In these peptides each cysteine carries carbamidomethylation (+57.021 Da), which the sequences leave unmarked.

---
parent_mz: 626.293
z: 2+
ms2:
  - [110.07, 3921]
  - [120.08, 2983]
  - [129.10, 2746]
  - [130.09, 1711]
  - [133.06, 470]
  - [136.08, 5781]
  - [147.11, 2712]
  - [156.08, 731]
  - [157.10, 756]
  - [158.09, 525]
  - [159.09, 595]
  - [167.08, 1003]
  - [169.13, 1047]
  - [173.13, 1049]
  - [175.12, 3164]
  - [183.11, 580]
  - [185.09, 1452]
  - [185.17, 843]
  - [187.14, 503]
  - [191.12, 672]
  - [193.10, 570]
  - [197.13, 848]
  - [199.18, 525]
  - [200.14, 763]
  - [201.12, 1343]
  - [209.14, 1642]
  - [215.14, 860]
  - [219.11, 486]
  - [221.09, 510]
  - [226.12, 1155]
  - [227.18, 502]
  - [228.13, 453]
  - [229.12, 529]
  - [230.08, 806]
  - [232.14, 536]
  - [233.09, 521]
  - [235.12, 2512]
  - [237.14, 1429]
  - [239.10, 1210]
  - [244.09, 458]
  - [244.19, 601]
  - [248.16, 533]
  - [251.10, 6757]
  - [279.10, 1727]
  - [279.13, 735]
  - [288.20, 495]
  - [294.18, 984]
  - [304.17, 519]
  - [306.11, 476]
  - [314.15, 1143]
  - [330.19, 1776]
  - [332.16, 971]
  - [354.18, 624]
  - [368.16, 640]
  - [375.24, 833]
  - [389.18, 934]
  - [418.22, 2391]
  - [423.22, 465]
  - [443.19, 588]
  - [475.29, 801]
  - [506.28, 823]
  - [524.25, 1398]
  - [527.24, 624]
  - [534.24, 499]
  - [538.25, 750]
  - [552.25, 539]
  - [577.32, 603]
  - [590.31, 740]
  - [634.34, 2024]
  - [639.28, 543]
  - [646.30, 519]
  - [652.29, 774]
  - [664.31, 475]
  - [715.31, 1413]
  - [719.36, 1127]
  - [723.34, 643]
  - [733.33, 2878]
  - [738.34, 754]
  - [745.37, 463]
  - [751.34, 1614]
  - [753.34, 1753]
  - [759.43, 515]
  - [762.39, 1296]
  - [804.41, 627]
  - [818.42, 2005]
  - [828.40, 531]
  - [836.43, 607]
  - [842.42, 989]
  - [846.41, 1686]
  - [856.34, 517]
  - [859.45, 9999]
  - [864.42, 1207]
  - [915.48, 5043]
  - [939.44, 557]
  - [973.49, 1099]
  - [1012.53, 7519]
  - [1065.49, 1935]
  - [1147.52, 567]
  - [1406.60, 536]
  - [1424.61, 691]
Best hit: DYNPQQMSIR
Posterior probability: 50%
Competing matches: DYNPQQMSLR, probability 50%
I/L variants: identical fragment masses.
Measured neutral mass: 1250.571 Da
Ions assigned for the first candidate:
175.12 → y1 +R
288.20 → y2 +I
375.24 → y3 +S
506.28 → y4 +M
634.34 → y5 +Q
762.39 → y6 +Q
859.45 → y7 +P
973.49 → y8 +N
279.10 → b2 +DY
158.09 → y1-NH3
745.37 → y6-NH3
842.42 → y7-NH3
251.10 → a2
354.18 → int PQQ
136.08 → imm Y

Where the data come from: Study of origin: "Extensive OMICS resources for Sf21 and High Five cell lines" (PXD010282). The study covers Spodoptera frugiperda and Trichoplusia ni. Recorded for this sample: strain: Sf21; material: cells; extract: tryptic peptides, high pH reversed-phase prefractionated; method: MaxQuant Andromeda peak list, HCD FTMS. The digestion used trypsin. Fragments with a clear isotope pattern were recalculated as singly charged ions.